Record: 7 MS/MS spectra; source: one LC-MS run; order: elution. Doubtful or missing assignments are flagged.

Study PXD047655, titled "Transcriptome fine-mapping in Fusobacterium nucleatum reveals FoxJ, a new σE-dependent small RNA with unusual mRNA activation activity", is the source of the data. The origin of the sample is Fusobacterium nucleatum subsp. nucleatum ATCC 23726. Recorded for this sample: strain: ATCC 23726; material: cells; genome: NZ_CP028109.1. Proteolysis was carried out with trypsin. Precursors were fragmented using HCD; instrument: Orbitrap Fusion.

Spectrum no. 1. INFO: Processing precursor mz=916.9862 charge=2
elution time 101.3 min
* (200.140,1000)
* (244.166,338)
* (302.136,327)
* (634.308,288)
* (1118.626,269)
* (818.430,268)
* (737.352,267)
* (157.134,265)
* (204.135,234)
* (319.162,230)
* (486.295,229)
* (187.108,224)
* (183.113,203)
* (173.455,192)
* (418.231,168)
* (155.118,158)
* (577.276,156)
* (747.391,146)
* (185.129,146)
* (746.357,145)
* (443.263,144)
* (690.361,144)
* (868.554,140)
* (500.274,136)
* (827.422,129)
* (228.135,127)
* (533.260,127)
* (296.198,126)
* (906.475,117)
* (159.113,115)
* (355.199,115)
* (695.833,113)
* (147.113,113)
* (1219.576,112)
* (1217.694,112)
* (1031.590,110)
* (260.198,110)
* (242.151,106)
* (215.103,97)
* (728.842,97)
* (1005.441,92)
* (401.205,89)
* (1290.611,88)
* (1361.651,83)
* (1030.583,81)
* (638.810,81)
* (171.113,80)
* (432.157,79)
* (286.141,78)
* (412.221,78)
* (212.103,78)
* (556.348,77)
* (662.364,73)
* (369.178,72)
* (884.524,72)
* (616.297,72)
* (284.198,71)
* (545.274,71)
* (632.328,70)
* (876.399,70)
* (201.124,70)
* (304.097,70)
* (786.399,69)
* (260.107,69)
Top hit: IAN(+0.98)GMQVSFNTLIAQPK (good, 85%)
What each peak is:
* (200.140,1000) = ?
* (244.166,338) = y(2)
* (302.136,327) = ?
* (634.308,288) = ?
* (1118.626,269) = y(10)
* (818.430,268) = ?
* (737.352,267) = ?
* (157.134,265) = a(2)
* (204.135,234) = ?
* (319.162,230) = ?
* (486.295,229) = ?
* (187.108,224) = ?
* (183.113,203) = ?
* (173.455,192) = ?
* (418.231,168) = ?
* (155.118,158) = ?
* (577.276,156) = ?
* (747.391,146) = ?
* (185.129,146) = b(2)
* (746.357,145) = ?
* (443.263,144) = y(4)
* (690.361,144) = ?
* (868.554,140) = ?
* (500.274,136) = ?
* (827.422,129) = ?
* (228.135,127) = ?
* (533.260,127) = ?
* (296.198,126) = ?
* (906.475,117) = ?
* (159.113,115) = ?
* (355.199,115) = y(3)-NH3
* (695.833,113) = ?
* (147.113,113) = y(1)
* (1219.576,112) = ?
* (1217.694,112) = y(11)
* (1031.590,110) = y(9)
* (260.198,110) = ?
* (242.151,106) = ?
* (215.103,97) = ?
* (728.842,97) = ?
* (1005.441,92) = ?
* (401.205,89) = ?
* (1290.611,88) = ?
* (1361.651,83) = ?
* (1030.583,81) = ?
* (638.810,81) = ?
* (171.113,80) = ?
* (432.157,79) = ?
* (286.141,78) = ?
* (412.221,78) = ?
* (212.103,78) = ?
* (556.348,77) = y(5)
* (662.364,73) = ?
* (369.178,72) = ?
* (884.524,72) = y(8)
* (616.297,72) = ?
* (284.198,71) = ?
* (545.274,71) = ?
* (632.328,70) = ?
* (876.399,70) = ?
* (201.124,70) = ?
* (304.097,70) = ?
* (786.399,69) = ?
* (260.107,69) = ?

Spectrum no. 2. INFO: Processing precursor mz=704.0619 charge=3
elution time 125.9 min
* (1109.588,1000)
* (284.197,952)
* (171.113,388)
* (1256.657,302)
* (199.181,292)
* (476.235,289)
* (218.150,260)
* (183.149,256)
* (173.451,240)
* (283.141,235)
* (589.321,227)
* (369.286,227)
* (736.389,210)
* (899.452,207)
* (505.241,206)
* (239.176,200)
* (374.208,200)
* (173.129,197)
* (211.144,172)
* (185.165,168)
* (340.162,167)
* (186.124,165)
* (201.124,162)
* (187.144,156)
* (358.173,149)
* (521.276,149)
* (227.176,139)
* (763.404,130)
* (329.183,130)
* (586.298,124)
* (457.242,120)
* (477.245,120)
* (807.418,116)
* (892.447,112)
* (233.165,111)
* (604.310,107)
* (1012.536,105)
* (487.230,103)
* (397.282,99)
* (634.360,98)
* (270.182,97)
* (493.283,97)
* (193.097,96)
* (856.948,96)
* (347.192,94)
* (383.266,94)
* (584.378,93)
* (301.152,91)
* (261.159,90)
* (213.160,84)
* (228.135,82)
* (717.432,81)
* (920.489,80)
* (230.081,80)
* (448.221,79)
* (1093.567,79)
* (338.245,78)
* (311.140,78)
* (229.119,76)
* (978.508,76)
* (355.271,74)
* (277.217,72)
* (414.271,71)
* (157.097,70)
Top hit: IGLIVGN(+0.98)GKFPLYFIEEAK as its M+1 isotope (good, 90%)
What each peak is:
* (1109.588,1000) = y(9)
* (284.197,952) = b(3)
* (171.113,388) = b(2)
* (1256.657,302) = y(10)
* (199.181,292) = int LI-CO
* (476.235,289) = y(4)
* (218.150,260) = y(2)
* (183.149,256) = int PL-CO
* (173.451,240) = ?
* (283.141,235) = ?
* (589.321,227) = y(5)
* (369.286,227) = a(4)
* (736.389,210) = y(6)
* (899.452,207) = y(7)
* (505.241,206) = ?
* (239.176,200) = ?
* (374.208,200) = int PLY
* (173.129,197) = ?
* (211.144,172) = int PL
* (185.165,168) = int IV-CO
* (340.162,167) = ?
* (186.124,165) = int GK
* (201.124,162) = y(2)-NH3
* (187.144,156) = ?
* (358.173,149) = int GN(+0.98)GK
* (521.276,149) = int FPLY
* (227.176,139) = int LI
* (763.404,130) = int PLYFIE
* (329.183,130) = y(3)-H2O
* (586.298,124) = ?
* (457.242,120) = ?
* (477.245,120) = ?
* (807.418,116) = y(14) 2+
* (892.447,112) = ?
* (233.165,111) = int FI-CO
* (604.310,107) = ?
* (1012.536,105) = y(8)
* (487.230,103) = ?
* (397.282,99) = b(4)
* (634.360,98) = int PLYFI
* (270.182,97) = int IVG
* (493.283,97) = ?
* (193.097,96) = ?
* (856.948,96) = y(15) 2+
* (347.192,94) = y(3)
* (383.266,94) = int GLIV
* (584.378,93) = ?
* (301.152,91) = int N(+0.98)GK
* (261.159,90) = int FI
* (213.160,84) = int IV
* (228.135,82) = ?
* (717.432,81) = ?
* (920.489,80) = ?
* (230.081,80) = ?
* (448.221,79) = int N(+0.98)GKF
* (1093.567,79) = ?
* (338.245,78) = ?
* (311.140,78) = int YF
* (229.119,76) = ?
* (978.508,76) = ?
* (355.271,74) = ?
* (277.217,72) = ?
* (414.271,71) = ?
* (157.097,70) = int VG

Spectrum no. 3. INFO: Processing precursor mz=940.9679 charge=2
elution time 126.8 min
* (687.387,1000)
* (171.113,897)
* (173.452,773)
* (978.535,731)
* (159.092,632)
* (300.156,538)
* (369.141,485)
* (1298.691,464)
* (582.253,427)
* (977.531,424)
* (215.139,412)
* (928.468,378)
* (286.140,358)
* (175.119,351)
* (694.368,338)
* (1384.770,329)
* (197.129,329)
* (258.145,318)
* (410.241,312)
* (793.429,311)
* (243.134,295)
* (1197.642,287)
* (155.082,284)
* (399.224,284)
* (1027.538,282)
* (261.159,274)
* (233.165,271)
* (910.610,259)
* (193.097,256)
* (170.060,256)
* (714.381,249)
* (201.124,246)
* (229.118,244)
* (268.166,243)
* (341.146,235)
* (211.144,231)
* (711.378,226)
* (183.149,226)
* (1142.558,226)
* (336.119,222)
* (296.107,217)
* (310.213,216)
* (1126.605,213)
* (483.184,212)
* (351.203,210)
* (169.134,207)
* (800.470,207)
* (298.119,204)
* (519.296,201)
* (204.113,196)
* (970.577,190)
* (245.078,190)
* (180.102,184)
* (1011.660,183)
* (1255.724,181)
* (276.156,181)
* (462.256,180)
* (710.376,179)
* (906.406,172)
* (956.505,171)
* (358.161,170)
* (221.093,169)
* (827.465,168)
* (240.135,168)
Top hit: WQDMSFDGLLPALQMK as its M+1 isotope (tentative, 60%)
What each peak is:
* (687.387,1000) = y(6)
* (171.113,897) = ?
* (173.452,773) = ?
* (978.535,731) = ?
* (159.092,632) = Imm-W
* (300.156,538) = ?
* (369.141,485) = ?
* (1298.691,464) = ?
* (582.253,427) = ?
* (977.531,424) = ?
* (215.139,412) = ?
* (928.468,378) = ?
* (286.140,358) = ?
* (175.119,351) = ?
* (694.368,338) = ?
* (1384.770,329) = ?
* (197.129,329) = ?
* (258.145,318) = ?
* (410.241,312) = ?
* (793.429,311) = ?
* (243.134,295) = ?
* (1197.642,287) = ?
* (155.082,284) = ?
* (399.224,284) = ?
* (1027.538,282) = ?
* (261.159,274) = ?
* (233.165,271) = ?
* (910.610,259) = ?
* (193.097,256) = ?
* (170.060,256) = ?
* (714.381,249) = ?
* (201.124,246) = ?
* (229.118,244) = ?
* (268.166,243) = ?
* (341.146,235) = ?
* (211.144,231) = ?
* (711.378,226) = ?
* (183.149,226) = ?
* (1142.558,226) = ?
* (336.119,222) = ?
* (296.107,217) = ?
* (310.213,216) = ?
* (1126.605,213) = ?
* (483.184,212) = ?
* (351.203,210) = ?
* (169.134,207) = ?
* (800.470,207) = y(7)
* (298.119,204) = b(2)-NH3
* (519.296,201) = y(4)
* (204.113,196) = ?
* (970.577,190) = y(9)
* (245.078,190) = ?
* (180.102,184) = ?
* (1011.660,183) = ?
* (1255.724,181) = ?
* (276.156,181) = ?
* (462.256,180) = ?
* (710.376,179) = ?
* (906.406,172) = ?
* (956.505,171) = ?
* (358.161,170) = ?
* (221.093,169) = ?
* (827.465,168) = ?
* (240.135,168) = ?

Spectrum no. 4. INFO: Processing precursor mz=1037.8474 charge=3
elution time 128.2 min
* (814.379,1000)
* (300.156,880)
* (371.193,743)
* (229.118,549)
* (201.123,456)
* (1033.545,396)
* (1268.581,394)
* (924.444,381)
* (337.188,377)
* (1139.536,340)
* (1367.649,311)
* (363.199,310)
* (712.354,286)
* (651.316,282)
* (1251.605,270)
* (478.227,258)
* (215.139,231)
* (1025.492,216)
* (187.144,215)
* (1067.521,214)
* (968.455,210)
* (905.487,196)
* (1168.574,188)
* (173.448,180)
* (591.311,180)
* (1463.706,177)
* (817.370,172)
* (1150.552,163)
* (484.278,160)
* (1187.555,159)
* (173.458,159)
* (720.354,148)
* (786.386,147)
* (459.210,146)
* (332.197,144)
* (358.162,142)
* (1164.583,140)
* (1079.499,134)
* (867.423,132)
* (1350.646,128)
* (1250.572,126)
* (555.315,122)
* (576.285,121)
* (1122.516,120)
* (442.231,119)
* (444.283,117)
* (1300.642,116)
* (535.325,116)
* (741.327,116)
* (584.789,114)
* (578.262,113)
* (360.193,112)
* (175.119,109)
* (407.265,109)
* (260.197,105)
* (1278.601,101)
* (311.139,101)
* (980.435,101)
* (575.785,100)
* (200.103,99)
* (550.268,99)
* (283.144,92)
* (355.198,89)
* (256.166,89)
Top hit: DLAAIAMSYGH(+57.02)IYVAQVSMGANQQQFIK (fair, 70%)
What each peak is:
* (814.379,1000) = ?
* (300.156,880) = b(3)
* (371.193,743) = b(4)
* (229.118,549) = b(2)
* (201.123,456) = a(2)
* (1033.545,396) = y(9)
* (1268.581,394) = ?
* (924.444,381) = ?
* (337.188,377) = ?
* (1139.536,340) = ?
* (1367.649,311) = ?
* (363.199,310) = ?
* (712.354,286) = ?
* (651.316,282) = ?
* (1251.605,270) = ?
* (478.227,258) = ?
* (215.139,231) = ?
* (1025.492,216) = ?
* (187.144,215) = ?
* (1067.521,214) = ?
* (968.455,210) = ?
* (905.487,196) = y(7)
* (1168.574,188) = ?
* (173.448,180) = ?
* (591.311,180) = ?
* (1463.706,177) = b(13)
* (817.370,172) = ?
* (1150.552,163) = ?
* (484.278,160) = b(5)
* (1187.555,159) = b(11)
* (173.458,159) = ?
* (720.354,148) = ?
* (786.386,147) = ?
* (459.210,146) = ?
* (332.197,144) = y(5) 2+
* (358.162,142) = ?
* (1164.583,140) = y(10)
* (1079.499,134) = ?
* (867.423,132) = ?
* (1350.646,128) = ?
* (1250.572,126) = ?
* (555.315,122) = b(6)
* (576.285,121) = ?
* (1122.516,120) = ?
* (442.231,119) = ?
* (444.283,117) = ?
* (1300.642,116) = b(12)
* (535.325,116) = y(4)
* (741.327,116) = ?
* (584.789,114) = ?
* (578.262,113) = ?
* (360.193,112) = ?
* (175.119,109) = ?
* (407.265,109) = y(3)
* (260.197,105) = y(2)
* (1278.601,101) = ?
* (311.139,101) = ?
* (980.435,101) = ?
* (575.785,100) = ?
* (200.103,99) = ?
* (550.268,99) = ?
* (283.144,92) = ?
* (355.198,89) = ?
* (256.166,89) = int LAA

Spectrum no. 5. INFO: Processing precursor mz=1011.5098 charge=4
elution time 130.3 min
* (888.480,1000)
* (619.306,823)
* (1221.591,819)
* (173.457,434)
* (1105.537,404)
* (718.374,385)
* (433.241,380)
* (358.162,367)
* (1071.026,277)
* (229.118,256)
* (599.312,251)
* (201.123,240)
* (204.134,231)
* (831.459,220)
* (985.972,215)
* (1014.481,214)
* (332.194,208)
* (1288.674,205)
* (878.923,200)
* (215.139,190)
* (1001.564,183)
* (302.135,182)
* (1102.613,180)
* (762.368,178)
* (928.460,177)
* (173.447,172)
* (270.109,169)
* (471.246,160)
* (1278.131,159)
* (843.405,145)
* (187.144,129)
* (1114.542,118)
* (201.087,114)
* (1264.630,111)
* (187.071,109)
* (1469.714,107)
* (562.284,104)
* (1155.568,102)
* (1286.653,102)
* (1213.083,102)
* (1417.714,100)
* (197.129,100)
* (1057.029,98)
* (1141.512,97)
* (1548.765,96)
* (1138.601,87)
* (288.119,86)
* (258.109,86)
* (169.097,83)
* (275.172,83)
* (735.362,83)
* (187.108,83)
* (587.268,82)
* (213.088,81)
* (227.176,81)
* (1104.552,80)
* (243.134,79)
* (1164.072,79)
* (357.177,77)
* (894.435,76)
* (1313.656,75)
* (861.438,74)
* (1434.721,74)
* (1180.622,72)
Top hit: DLEIQYVKDDETVHAVN(+0.98)GISVDIAEGETLGLVGETGAGK (firm, 98%)
What each peak is:
* (888.480,1000) = y(10)
* (619.306,823) = y(7)
* (1221.591,819) = b(22) 2+
* (173.457,434) = ?
* (1105.537,404) = b(20)-H2O 2+
* (718.374,385) = y(8)
* (433.241,380) = y(5)
* (358.162,367) = b(3)
* (1071.026,277) = b(19) 2+
* (229.118,256) = b(2)
* (599.312,251) = ?
* (201.123,240) = a(2)
* (204.134,231) = y(2)
* (831.459,220) = y(9)
* (985.972,215) = b(17) 2+
* (1014.481,214) = b(18) 2+
* (332.194,208) = y(4)
* (1288.674,205) = y(14)
* (878.923,200) = b(15) 2+
* (215.139,190) = int TL
* (1001.564,183) = y(11)
* (302.135,182) = int SVD
* (1102.613,180) = y(12)
* (762.368,178) = b(6)
* (928.460,177) = b(16) 2+
* (173.447,172) = ?
* (270.109,169) = int GET-H2O
* (471.246,160) = b(4)
* (1278.131,159) = b(23) 2+
* (843.405,145) = b(14) 2+
* (187.144,129) = int TL-CO
* (1114.542,118) = b(20) 2+
* (201.087,114) = int AE
* (1264.630,111) = ?
* (187.071,109) = int EG
* (1469.714,107) = ?
* (562.284,104) = y(6)
* (1155.568,102) = b(21)-NH3 2+
* (1286.653,102) = ?
* (1213.083,102) = b(22)-NH3 2+
* (1417.714,100) = y(15)
* (197.129,100) = int TL-H2O
* (1057.029,98) = ?
* (1141.512,97) = ?
* (1548.765,96) = ?
* (1138.601,87) = ?
* (288.119,86) = int GET
* (258.109,86) = int AEG
* (169.097,83) = ?
* (275.172,83) = y(3)
* (735.362,83) = ?
* (187.108,83) = y(2)-NH3
* (587.268,82) = ?
* (213.088,81) = ?
* (227.176,81) = ?
* (1104.552,80) = b(9)
* (243.134,79) = int LE
* (1164.072,79) = b(21) 2+
* (357.177,77) = ?
* (894.435,76) = ?
* (1313.656,75) = b(24) 2+
* (861.438,74) = b(7)
* (1434.721,74) = ?
* (1180.622,72) = ?

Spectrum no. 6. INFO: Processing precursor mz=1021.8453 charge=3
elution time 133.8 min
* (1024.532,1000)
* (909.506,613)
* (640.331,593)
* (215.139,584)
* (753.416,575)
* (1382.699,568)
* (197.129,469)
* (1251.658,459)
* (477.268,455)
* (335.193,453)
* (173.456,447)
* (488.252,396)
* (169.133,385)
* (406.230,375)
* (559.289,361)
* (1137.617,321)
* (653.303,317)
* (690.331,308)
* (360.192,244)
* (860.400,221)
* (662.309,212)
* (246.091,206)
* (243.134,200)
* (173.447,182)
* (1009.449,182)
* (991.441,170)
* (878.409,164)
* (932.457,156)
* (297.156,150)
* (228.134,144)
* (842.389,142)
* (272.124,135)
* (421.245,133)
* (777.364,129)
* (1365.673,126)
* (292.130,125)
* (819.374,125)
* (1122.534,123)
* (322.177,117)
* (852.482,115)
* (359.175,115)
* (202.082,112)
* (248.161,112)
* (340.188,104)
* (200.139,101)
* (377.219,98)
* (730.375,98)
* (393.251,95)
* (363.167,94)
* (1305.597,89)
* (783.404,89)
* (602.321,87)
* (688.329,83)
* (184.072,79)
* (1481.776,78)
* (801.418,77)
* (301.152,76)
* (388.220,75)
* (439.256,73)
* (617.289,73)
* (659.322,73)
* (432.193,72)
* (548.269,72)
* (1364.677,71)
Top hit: EIPVYQAMSTM(+15.99)LNSVMNIDGVLYAASTK as its M+1 isotope (fair, 75%); or EIPVYQAM(+15.99)STMLNSVMNIDGVLYAASTK as its M+1 isotope (speculative, 10%)
Same sequence; the site is what is uncertain.
What each peak is for the leading candidate:
* (1024.532,1000) = y(10)
* (909.506,613) = y(9)
* (640.331,593) = y(6)
* (215.139,584) = a(2)
* (753.416,575) = y(7)
* (1382.699,568) = y(13)
* (197.129,469) = int PV
* (1251.658,459) = y(12)
* (477.268,455) = y(5)
* (335.193,453) = y(3)
* (173.456,447) = ?
* (488.252,396) = int PVYQ
* (169.133,385) = int PV-CO
* (406.230,375) = y(4)
* (559.289,361) = int PVYQA
* (1137.617,321) = y(11)
* (653.303,317) = ?
* (690.331,308) = int PVYQAM
* (360.192,244) = int PVY
* (860.400,221) = ?
* (662.309,212) = ?
* (246.091,206) = int MN
* (243.134,200) = b(2)
* (173.447,182) = ?
* (1009.449,182) = ?
* (991.441,170) = ?
* (878.409,164) = ?
* (932.457,156) = b(8)
* (297.156,150) = ?
* (228.134,144) = int LN
* (842.389,142) = ?
* (272.124,135) = int DGV
* (421.245,133) = b(4)-H2O
* (777.364,129) = ?
* (1365.673,126) = y(13)-NH3
* (292.130,125) = int YQ
* (819.374,125) = ?
* (1122.534,123) = y(21)-H2O 2+
* (322.177,117) = b(3)-H2O
* (852.482,115) = y(8)
* (359.175,115) = int MNI
* (202.082,112) = int NS
* (248.161,112) = y(2)
* (340.188,104) = b(3)
* (200.139,101) = int LN-CO
* (377.219,98) = ?
* (730.375,98) = b(6)
* (393.251,95) = ?
* (363.167,94) = int YQA
* (1305.597,89) = ?
* (783.404,89) = b(7)-H2O
* (602.321,87) = b(5)
* (688.329,83) = ?
* (184.072,79) = int NS-H2O
* (1481.776,78) = y(14)
* (801.418,77) = b(7)
* (301.152,76) = int NSV
* (388.220,75) = y(4)-H2O
* (439.256,73) = b(4)
* (617.289,73) = ?
* (659.322,73) = ?
* (432.193,72) = int NSVM
* (548.269,72) = ?
* (1364.677,71) = ?

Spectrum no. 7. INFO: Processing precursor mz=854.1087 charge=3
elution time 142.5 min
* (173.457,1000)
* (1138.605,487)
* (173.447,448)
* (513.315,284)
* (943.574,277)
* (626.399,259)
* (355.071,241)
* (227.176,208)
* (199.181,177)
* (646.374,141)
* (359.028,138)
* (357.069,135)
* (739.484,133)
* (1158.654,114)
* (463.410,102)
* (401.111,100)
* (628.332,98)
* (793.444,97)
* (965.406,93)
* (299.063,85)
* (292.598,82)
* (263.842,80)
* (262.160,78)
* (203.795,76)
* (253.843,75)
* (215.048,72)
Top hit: AGEADLVIAGGTESMSGAGFILPGAIR (tentative, 60%)
What each peak is:
* (173.457,1000) = ?
* (1138.605,487) = ?
* (173.447,448) = ?
* (513.315,284) = y(5)
* (943.574,277) = y(9)
* (626.399,259) = y(6)
* (355.071,241) = ?
* (227.176,208) = ?
* (199.181,177) = ?
* (646.374,141) = ?
* (359.028,138) = ?
* (357.069,135) = ?
* (739.484,133) = y(7)
* (1158.654,114) = y(12)
* (463.410,102) = ?
* (401.111,100) = ?
* (628.332,98) = ?
* (793.444,97) = ?
* (965.406,93) = ?
* (299.063,85) = ?
* (292.598,82) = ?
* (263.842,80) = ?
* (262.160,78) = ?
* (203.795,76) = ?
* (253.843,75) = ?
* (215.048,72) = ?